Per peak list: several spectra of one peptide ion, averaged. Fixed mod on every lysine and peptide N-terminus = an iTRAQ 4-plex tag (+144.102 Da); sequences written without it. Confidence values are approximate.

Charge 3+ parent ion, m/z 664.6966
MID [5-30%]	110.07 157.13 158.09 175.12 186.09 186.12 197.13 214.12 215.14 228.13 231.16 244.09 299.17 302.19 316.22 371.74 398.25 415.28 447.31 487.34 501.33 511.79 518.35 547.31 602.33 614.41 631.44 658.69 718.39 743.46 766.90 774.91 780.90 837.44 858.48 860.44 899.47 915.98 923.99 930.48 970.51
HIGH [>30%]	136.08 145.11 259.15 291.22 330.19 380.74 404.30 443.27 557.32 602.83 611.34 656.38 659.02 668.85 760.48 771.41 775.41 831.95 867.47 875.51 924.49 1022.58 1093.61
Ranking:
- NAINVDQAFDEIARK (high, 99%)
Mods: only the fixed ones; Intensity explained: 82%; Order not fixed by the main ion series: none
Peak identities: 291.22 [y1]; 447.31 [y2]; 518.35 [y3]; 631.44 [y4]; 316.22 [y4^2+]; 760.48 [y5]; 380.74 [y5^2+]; 875.51 [y6]; 1022.58 [y7]; 511.79 [y7^2+]; 1093.61 [y8]; 547.31 [y8^2+]; 611.34 [y9^2+]; 668.85 [y10^2+]; 718.39 [y11^2+]; 775.41 [y12^2+]; 831.95 [y13^2+]; 867.47 [y14^2+]; 259.15 [b1]; 330.19 [b2]; 443.27 [b3]; 557.32 [b4]; 656.38 [b5]; 771.41 [b6]; 899.47 [b7]; 970.51 [b8]; 501.33 [y3-17]; 614.41 [y4-17]; 743.46 [y5-17]; 371.74 [y5-18^2+]; 858.48 [y6-17]; 602.33 [y9-18^2+]; 602.83 [y9-17^2+]; 766.90 [y12-17^2+]; 231.16 [a1]; 302.19 [a2]; 415.28 [a3]; 658.69 [prec-18^3+]; 659.02 [prec-17^3+]; 186.12 [NV-28 internal]; 214.12 [NV internal]; 228.13 [IN internal]; 244.09 [DQ internal]; 299.17 [AIN internal]; 145.11 [tag ion]

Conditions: Sampled organism(s): Plasmodium falciparum. The method of fragmentation was HCD.